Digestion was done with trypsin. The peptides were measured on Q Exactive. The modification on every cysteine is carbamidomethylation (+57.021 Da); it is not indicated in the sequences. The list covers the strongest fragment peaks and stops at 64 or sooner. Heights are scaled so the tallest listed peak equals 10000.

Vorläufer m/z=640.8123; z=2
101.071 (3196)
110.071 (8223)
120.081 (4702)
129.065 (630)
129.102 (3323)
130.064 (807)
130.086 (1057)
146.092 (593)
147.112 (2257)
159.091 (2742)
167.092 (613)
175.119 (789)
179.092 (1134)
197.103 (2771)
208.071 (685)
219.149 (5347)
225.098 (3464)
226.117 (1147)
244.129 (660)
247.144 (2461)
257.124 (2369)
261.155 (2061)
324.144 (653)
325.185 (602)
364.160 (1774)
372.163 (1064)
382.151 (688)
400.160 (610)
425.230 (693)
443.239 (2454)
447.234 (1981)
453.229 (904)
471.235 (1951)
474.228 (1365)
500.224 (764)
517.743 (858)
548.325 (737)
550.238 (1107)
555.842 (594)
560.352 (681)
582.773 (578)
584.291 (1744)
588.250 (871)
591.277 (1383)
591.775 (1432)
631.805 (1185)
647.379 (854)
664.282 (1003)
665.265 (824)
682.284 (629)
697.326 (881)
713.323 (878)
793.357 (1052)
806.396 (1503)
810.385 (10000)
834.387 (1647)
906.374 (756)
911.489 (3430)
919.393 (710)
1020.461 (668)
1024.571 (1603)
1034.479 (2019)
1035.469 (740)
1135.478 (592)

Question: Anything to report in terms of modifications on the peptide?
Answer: No.

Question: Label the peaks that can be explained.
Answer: 147.112 y(1), 261.155 y(2), 447.234 y(3), 584.291 y(4), 810.385 y(6), 474.228 y(7)++, 1034.479 y(8), 517.743 y(8)++, 591.277 y(9)++, 247.144 b(2), 471.235 b(4), 697.326 b(6), 834.387 b(7), 1020.461 b(8), 129.102 y(1)-H2O, 130.086 y(1)-NH3, 244.129 y(2)-NH3, 793.357 y(6)-NH3, 453.229 b(4)-H2O, 219.149 a(2), 443.239 a(4), 806.396 a(7), 631.805 p-H2O++, 197.103 internal-SH-CO, 225.098 internal-SH, 324.144 internal-HW, 364.160 internal-HPE, 372.163 internal-FSH, 550.238 internal-PEHW, 664.282 internal-PEHWN, 110.071 immonium H, 120.081 immonium F, 159.091 immonium W, 591.775 y(9)++ M+1

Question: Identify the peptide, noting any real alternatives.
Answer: {"VFSHPEHWNK": "very strong"}

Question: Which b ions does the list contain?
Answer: b2, b4, b6, b7 and b8.